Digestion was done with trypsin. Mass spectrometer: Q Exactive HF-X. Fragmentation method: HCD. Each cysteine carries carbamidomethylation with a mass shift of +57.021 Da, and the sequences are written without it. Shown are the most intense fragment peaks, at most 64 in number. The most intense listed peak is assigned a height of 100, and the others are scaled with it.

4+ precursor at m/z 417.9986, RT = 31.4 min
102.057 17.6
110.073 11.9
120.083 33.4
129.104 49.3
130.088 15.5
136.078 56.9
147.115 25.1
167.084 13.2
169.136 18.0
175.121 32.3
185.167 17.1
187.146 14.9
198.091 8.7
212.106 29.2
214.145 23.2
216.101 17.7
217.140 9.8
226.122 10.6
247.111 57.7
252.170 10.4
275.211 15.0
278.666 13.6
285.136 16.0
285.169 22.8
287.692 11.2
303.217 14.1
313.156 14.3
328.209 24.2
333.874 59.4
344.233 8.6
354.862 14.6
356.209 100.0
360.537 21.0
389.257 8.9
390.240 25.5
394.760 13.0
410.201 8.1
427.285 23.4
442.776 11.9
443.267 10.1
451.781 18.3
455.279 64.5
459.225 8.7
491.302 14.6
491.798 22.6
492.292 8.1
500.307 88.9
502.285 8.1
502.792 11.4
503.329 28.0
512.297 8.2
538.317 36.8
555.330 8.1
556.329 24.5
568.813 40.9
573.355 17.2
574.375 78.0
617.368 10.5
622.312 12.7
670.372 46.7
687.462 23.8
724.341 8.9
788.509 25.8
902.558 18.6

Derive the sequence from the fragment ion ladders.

The 4+ precursor at m/z 417.9986 corresponds to a neutral mass of 1667.965 Da.

From the C-terminus, the y series, with water plus one proton (19.018) as its origin:
y1 175.121: +156.103 = R
y2 303.217: +128.096 = K
y4 503.329: +200.112 = a gap that may be L/I + S, or T + V (this step gives no order)
y5 574.375: +71.046 = A
y6 687.462: +113.087 = L/I
y7 788.509: +101.047 = T
y8 902.558: +114.049 = N
Gap from the last y ion to MH+: 766.41 = a stretch of undetermined residues

b series, N-terminal residue first, counted from a proton (1.007):
b2 285.169: +284.162 = a gap that may be Q + R (this step gives no order)
b3 356.209: +71.040 = A
b4 455.279: +99.070 = V
b5 556.329: +101.050 = T
b6 670.372: +114.043 = N

Joining the ladders at b 670.372 and y 902.558: 97.05 = P

Together the steps give (284.162 Da)AVTNPNTLA(200.112 Da)KR, with each open stretch written as its mass. L stands for leucine or isoleucine, which have the same mass.

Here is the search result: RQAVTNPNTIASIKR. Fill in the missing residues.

284.162 = RQ (calculated 284.160)
200.112 = SI (calculated 200.116)
The whole peptide comes to 1667.943 Da, against 1667.965 measured.

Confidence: near certain, 99%
Fragment ions:
y1 175.12
y2 303.22
y4 503.33
y4²⁺ 252.17
y5 574.38
y5²⁺ 287.69
y6 687.46
y6²⁺ 344.23
y7 788.51
y7²⁺ 394.76
y8 902.56
y8²⁺ 451.78
y9²⁺ 500.31
y9³⁺ 333.87
b2 285.17
b3 356.21
b4 455.28
b5 556.33
b5²⁺ 278.67
b6 670.37
y8-H2O²⁺ 442.78
y8-NH3²⁺ 443.27
y9-H2O²⁺ 491.30
y9-NH3²⁺ 491.80
b5-H2O 538.32
a3 328.21
a4 427.29
internal TN-H2O 198.09
internal NP 212.11
internal TN 216.10
internal TNP 313.16